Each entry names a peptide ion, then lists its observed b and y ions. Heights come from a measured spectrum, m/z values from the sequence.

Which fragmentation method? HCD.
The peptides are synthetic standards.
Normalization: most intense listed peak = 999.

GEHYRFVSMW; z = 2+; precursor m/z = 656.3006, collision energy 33
187.071,50 b2
205.097,999 y1
322.151,150 b5++
324.130,300 b3
336.138,250 y2
395.685,320 b6++
423.170,30 y3
445.219,310 b7++
487.194,50 b4
488.735,729 b8++
554.256,130 b9++
563.269,350 y8++
643.295,190 b5
790.363,240 b6
825.408,220 y6
889.432,310 b7
976.464,539 b8
988.471,559 y7
1107.504,400 b9
1125.530,170 y8

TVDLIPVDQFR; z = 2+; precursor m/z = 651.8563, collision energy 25
201.123,80 b2
316.150,160 b3
381.201,30 y6++
429.234,330 b4
450.246,20 y3
542.318,110 b5
761.394,999 y6
874.478,80 y7
987.562,20 y8
1102.589,110 y9

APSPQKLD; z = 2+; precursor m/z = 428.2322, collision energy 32
134.045,100 y1
169.097,450 b2
247.129,80 y2
256.129,120 b3
300.671,539 y5++
344.187,60 y6++
375.224,460 y3
392.714,380 y7++
481.241,30 b5
503.282,150 y4
600.335,999 y5
609.336,70 b6
687.367,509 y6
784.420,50 y7

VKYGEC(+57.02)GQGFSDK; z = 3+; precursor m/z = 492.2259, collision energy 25
147.113,70 y1
228.171,300 b2
248.624,20 y4++
262.140,90 y2
277.134,20 y5++
289.153,20 b5++
341.164,30 y6++
349.172,270 y3
369.168,70 b6++
369.674,30 y7++
391.234,40 b3
397.679,30 b7++
448.255,20 b4
449.690,140 y8++
461.708,60 b8++
490.219,20 b9++
496.240,140 y4
514.211,30 y9++
542.722,30 y10++
553.262,999 y5
577.298,80 b5
624.253,509 y11++
681.320,130 y6
688.301,490 y12++
737.329,40 b6
738.342,300 y7
794.350,60 b7
898.372,80 y8
922.409,20 b8
979.430,20 b9
1027.415,30 y9
1084.436,50 y10

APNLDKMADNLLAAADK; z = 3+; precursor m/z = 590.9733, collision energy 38
147.113,529 y1
169.097,270 b2
262.140,619 y2
283.140,100 b3
333.177,509 y3
396.224,60 b4
404.214,589 y4
475.251,999 y5
478.729,50 b9++
511.251,120 b5
588.335,739 y6
630.834,50 y12++
639.346,60 b6
688.348,90 y13++
701.419,140 y7
770.387,110 b7
801.911,60 y15++
841.424,60 b8
850.438,40 y16++
930.489,100 y9
956.451,60 b9
1001.526,210 y10
1070.494,110 b10
1132.567,140 y11
1183.578,40 b11

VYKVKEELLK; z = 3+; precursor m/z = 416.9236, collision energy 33
147.113,999 y1
187.144,26 y3++
260.197,320 y2
263.139,38 b2
373.281,115 y3
380.234,38 y6++
391.234,192 b3
429.768,77 y7++
490.302,51 b4
493.816,397 y8++
495.287,38 b8++
502.324,166 y4
575.348,435 y9++
631.366,346 y5
759.461,512 y6
858.529,666 y7
986.624,51 y8

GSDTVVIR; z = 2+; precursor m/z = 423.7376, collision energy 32
145.061,490 b2
175.119,539 y1
243.674,10 y4++
260.088,250 b3
288.203,260 y2
361.135,110 b4
387.271,999 y3
460.204,10 b5
486.340,719 y4
587.388,789 y5
702.414,539 y6

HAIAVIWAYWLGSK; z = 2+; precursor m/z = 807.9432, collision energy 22
147.113,60 y1
209.103,999 b2
234.145,60 y2
291.166,150 y3
322.187,470 b3
393.224,350 b4
404.250,90 y4
492.293,539 b5
590.330,100 y5
605.377,420 b6
662.864,20 b11++
753.393,120 y6
791.456,140 b7
824.430,190 y7
862.493,160 b8
1010.509,420 y8
1025.557,100 b9
1123.594,380 y9
1211.636,40 b10
1222.662,190 y10
1293.699,420 y11
1324.720,40 b11
1406.783,480 y12
1477.820,100 y13

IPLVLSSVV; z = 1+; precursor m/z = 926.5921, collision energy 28
211.144,180 b2
217.155,20 y2
324.228,230 b3
391.219,30 y4
423.297,999 b4
504.303,70 y5
536.381,430 b5
603.371,50 y6
623.413,180 b6
710.445,130 b7
809.513,160 b8
813.508,90 y8

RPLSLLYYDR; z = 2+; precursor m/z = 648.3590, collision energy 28
175.119,999 y1
254.161,20 b2
422.258,20 b7++
561.303,10 b9++
567.361,40 b5
570.308,80 y9++
616.273,40 y4
680.445,160 b6
729.357,40 y5
843.509,170 b7
929.473,60 y7
1006.572,100 b8
1042.557,70 y8
1121.599,819 b9
1139.609,569 y9